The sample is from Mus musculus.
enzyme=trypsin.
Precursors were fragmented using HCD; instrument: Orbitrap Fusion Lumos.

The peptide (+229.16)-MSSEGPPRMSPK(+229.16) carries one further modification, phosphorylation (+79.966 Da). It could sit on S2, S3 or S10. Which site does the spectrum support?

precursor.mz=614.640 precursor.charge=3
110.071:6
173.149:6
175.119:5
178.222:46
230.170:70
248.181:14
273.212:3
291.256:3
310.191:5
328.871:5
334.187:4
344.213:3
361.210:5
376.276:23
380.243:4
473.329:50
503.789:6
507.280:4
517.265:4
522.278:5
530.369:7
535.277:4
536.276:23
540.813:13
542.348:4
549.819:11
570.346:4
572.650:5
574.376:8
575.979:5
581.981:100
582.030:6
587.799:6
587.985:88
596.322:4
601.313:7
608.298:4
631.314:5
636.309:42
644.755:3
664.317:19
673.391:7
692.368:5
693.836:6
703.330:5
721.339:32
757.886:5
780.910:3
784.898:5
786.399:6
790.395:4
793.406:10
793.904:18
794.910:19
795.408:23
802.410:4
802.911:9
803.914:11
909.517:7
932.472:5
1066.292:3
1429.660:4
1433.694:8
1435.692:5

When tested against b8++ at 536.276, b4 at 664.317 and b5 at 721.339, the placement at S10 holds and the placement at S3 does not. The ion evidence from b8++ at 536.276, b4 at 664.317 and b5 at 721.339 matches a modified S10 and not a modification on S2. S10 is the site: (+229.16)-MSSEGPPRMS(+79.97)PK(+229.16).

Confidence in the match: secure, 99%
Fragment assignments: 230.170 [whole tag], 361.210 [b1], 376.276 [y1], 473.329 [y2], 507.280 [a3], 517.265 [b3-H2O], 535.277 [b3], 536.276 [b8++], 540.813 [y8-H3PO4++], 542.348 [y3-H3PO4], 581.981 [precursor-H3PO4+++], 636.309 [b10-H3PO4++], 664.317 [b4], 673.391 [y4-H3PO4], 692.368 [y11-H3PO4++], 703.330 [b5-H2O], 721.339 [b5]